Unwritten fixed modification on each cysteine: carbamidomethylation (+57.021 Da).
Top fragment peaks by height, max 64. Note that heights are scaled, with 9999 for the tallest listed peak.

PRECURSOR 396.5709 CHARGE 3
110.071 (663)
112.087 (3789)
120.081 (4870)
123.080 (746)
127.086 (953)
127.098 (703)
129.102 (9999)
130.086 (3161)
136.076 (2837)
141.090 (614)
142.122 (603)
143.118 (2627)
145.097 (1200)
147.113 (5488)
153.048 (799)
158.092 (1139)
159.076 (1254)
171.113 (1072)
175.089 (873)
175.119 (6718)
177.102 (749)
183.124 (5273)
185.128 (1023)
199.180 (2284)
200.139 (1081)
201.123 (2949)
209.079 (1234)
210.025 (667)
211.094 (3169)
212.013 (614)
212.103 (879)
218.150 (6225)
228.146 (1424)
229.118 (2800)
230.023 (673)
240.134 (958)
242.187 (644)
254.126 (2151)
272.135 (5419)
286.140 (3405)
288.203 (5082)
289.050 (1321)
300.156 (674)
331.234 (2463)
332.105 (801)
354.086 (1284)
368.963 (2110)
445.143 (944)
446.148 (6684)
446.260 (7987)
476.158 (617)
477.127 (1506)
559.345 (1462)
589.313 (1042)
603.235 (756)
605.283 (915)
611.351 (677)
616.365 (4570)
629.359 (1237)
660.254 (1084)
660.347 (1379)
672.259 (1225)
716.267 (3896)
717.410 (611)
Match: LKQTTGIDLAK - 0.99
Modified residues: none
Monoisotopic mass: 1186.6921 Da
Share of listed intensity explained: 37%
Backbone bonds with an ion: 8 of 10
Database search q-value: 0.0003
Protein: Band 7 protein (SEA0027, Q54704)
Residues: 391-401
Precursor neutral mass: 1186.691 Da
What each peak is: y1-H2O 129.102, y1-NH3 130.086, y1 147.113, y2-H2O 200.139, y2-NH3 201.123, y2 218.150, b2 242.187, int GID 286.140, int DLA 300.156, y3 331.234, y4 446.260, y5 559.345, b6-H2O 611.351, y6 616.365, b6 629.359, y7 717.410

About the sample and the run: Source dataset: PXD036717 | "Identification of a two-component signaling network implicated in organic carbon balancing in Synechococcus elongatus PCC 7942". Derived from Synechococcus elongatus PCC 7942 = FACHB-805. Experimental condition: strain: PCC 7942; material: cells; genotype: sucrose export strain (CscB-SPS); extract: streptavidin-enriched biotinylated proteins; comparison: RpaA-APEX2 bait versus parent strain without fusion. The proteins underwent trypsin digestion. The mass spectrometer was Q Exactive. These are deconvoluted peaks, so an ion of higher charge, the precursor included, can appear at its 1+ m/z.